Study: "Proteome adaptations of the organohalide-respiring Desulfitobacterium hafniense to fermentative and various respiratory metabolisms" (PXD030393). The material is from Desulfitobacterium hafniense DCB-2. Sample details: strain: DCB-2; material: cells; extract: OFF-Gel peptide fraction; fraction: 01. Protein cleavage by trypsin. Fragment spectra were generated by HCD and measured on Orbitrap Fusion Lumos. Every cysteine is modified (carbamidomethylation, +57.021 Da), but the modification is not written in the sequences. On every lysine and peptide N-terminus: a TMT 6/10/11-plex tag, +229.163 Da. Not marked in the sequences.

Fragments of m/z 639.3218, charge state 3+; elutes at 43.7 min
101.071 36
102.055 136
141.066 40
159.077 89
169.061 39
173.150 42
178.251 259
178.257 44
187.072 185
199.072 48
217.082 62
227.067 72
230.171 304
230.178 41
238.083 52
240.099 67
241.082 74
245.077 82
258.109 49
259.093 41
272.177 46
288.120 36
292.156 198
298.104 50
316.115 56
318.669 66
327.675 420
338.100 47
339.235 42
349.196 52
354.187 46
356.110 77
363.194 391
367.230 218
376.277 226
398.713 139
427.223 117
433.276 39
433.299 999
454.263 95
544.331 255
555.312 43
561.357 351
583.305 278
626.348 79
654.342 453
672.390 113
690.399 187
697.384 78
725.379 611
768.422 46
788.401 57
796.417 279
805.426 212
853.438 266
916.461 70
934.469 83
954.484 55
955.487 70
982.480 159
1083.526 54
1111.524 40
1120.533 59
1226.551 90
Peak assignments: 376.277 = y1 +K, 433.299 = y2 +G, 561.357 = y3 +Q, 690.399 = y4 +E, 805.426 = y5 +D, 934.469 = y6 +E, 1120.533 = y8 +GE, 367.230 = b1 +H, 454.263 = b2 +S, 583.305 = b3 +E, 292.156 = b3^2, 654.342 = b4 +A, 327.675 = b4^2, 725.379 = b5 +A, 363.194 = b5^2, 796.417 = b6 +A, 398.713 = b6^2, 853.438 = b7 +G, 427.223 = b7^2, 982.480 = b8 +E, 1111.524 = b9 +E, 1226.551 = b10 +D, 544.331 = y3-NH3, 672.390 = y4-H2O, 788.401 = y5-NH3, 916.461 = y6-H2O, 318.669 = b4-H2O^2, 354.187 = b5-H2O^2, 339.235 = a1, 555.312 = a3, 626.348 = a4, 697.384 = a5, 768.422 = a6, 954.484 = a8, 1083.526 = a9, 159.077 = GE-CO internal, 169.061 = GE-H2O internal, 187.072 = GE internal, 199.072 = SE-H2O internal, 217.082 = SE internal, 227.067 = ED-H2O internal, 240.099 = EQ-H2O internal, 241.082 = EE-H2O internal, 245.077 = ED internal, 258.109 = EQ internal, 259.093 = EE internal, 288.120 = SEA internal, 298.104 = GEE-H2O internal, 316.115 = GEE internal, 101.071 = imm(Q), 102.055 = imm(E), 230.171 = tag ion
Best match: HSEAAAGEEDEQGK, 99%
PTMs: only the fixed ones
Elemental formula: C73[13C]8H128N20[15N]2O31
Theoretical neutral mass: 1914.9325 Da
Precursor mass error: +5.8 ppm
Matched intensity: 91%
Bonds covered: 13 of 13
Source protein: Superfamily I DNA/RNA helicase (Dhaf_0634, B8FV53)
Protein's organism: Desulfitobacterium hafniense
Cleavage: one end was not made by the enzyme
Residues the ladder does not order: none